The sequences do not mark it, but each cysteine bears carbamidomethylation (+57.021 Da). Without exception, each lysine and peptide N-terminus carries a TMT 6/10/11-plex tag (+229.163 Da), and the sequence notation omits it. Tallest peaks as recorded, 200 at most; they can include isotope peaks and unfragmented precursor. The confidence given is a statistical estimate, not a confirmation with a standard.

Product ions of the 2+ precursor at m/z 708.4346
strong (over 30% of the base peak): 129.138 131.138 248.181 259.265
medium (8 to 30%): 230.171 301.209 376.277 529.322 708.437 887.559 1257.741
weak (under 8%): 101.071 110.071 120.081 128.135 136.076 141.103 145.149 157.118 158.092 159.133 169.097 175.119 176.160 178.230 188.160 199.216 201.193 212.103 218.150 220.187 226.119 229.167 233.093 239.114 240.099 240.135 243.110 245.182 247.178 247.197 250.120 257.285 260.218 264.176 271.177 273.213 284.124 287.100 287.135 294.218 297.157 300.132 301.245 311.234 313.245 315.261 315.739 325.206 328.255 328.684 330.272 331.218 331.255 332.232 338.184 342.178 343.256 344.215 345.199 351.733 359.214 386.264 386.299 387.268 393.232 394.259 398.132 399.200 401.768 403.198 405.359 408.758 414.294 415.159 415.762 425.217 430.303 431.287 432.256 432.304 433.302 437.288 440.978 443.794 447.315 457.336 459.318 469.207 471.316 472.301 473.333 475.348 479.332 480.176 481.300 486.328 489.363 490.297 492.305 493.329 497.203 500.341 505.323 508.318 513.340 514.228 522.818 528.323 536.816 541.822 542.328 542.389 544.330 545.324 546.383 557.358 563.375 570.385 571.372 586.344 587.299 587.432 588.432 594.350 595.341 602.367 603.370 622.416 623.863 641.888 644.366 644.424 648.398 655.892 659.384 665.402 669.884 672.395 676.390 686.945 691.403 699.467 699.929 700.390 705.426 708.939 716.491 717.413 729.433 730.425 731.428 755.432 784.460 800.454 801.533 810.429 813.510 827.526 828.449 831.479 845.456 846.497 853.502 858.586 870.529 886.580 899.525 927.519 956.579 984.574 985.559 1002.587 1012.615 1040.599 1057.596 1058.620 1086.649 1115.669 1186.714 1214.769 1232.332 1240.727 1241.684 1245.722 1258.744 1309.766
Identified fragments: 376.277 (y1 +K) | 489.363 (y2 +L) | 588.432 (y3 +V) | 716.491 (y4 +Q) | 887.559 (y6 +GN) | 1002.587 (y7 +D) | 1115.669 (y8 +I) | 301.209 (b1 +A) | 414.294 (b2 +I) | 529.322 (b3 +D) | 586.344 (b4 +G) | 700.390 (b5 +N) | 828.449 (b6 +Q) | 927.519 (b7 +V) | 1040.599 (b8 +L) | 699.467 (y4-NH3) | 813.510 (y5-NH3) | 870.529 (y6-NH3) | 984.574 (y7-H2O) | 985.559 (y7-NH3) | 810.429 (b6-H2O) | 273.213 (a1) | 386.299 (a2) | 672.395 (a5) | 800.454 (a6) | 899.525 (a7) | 699.929 (p-NH3²⁺) | 708.437 (p²⁺) | 287.100 (int(DGN)) | 300.132 (int(GNQ)) | 342.178 (int(NQV)) | 399.200 (int(GNQV)) | 415.159 (int(DGNQ)) | 101.071 (immonium Q) | 230.171 (intact tag) | 128.135 (reporter) | 129.138 (reporter) | 131.138 (reporter) | 708.939 (p²⁺ M+1)
Proposed peptide: AIDGNQVLK
Match probability: 99%
Could also be: n/a
Modifications: only the fixed ones
Monoisotopic mass: 1414.8550 Da
Precursor mass error: -0.2 ppm
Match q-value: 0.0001
Source protein: ABC transporter ATP-binding protein YtrB (ytrB, O34641)
Location: 10-18
Species: Bacillus subtilis

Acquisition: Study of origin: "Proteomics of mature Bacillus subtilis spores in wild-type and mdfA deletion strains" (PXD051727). Sample source (organism): Bacillus subtilis PY79. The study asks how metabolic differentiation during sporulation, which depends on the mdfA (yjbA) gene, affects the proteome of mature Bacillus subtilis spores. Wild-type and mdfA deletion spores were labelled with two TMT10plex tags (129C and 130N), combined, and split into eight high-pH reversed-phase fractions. The proteins were cleaved with trypsin. Mass spectrometer used: Orbitrap Fusion.